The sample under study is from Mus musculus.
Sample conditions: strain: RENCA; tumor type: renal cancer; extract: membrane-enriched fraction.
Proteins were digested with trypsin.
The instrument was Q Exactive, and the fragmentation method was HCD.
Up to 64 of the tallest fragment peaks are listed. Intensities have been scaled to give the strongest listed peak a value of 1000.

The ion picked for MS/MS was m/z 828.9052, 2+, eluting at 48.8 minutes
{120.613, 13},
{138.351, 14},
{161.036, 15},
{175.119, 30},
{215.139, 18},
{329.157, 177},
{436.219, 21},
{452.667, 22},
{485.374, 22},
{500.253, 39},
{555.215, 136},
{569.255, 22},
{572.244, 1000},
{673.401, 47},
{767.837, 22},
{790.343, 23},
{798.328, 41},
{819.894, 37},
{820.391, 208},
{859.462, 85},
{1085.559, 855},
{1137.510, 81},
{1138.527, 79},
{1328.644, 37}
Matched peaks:
- y1, 175.119
- y6, 673.401
- y8, 859.462
- y10, 1085.559
- y13, 1328.644
- b3, 329.157
- b6, 572.244
- b6-NH3, 555.215
- p-H2O²⁺, 819.894
- p-NH3²⁺, 820.391
- internal TL, 215.139
- internal PEGEGV, 569.255
Ranking:
#1 RGDGADPEGEGVTLQR (probable, 90%)
Modifications: none; Theoretical neutral mass: 1655.7863 Da; Bonds covered: 5 of 15; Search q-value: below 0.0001; Organism: Mus musculus; Residues the ladder does not order: R1-D3, G4-D6, P7-E8, G9-E10, G11-Q15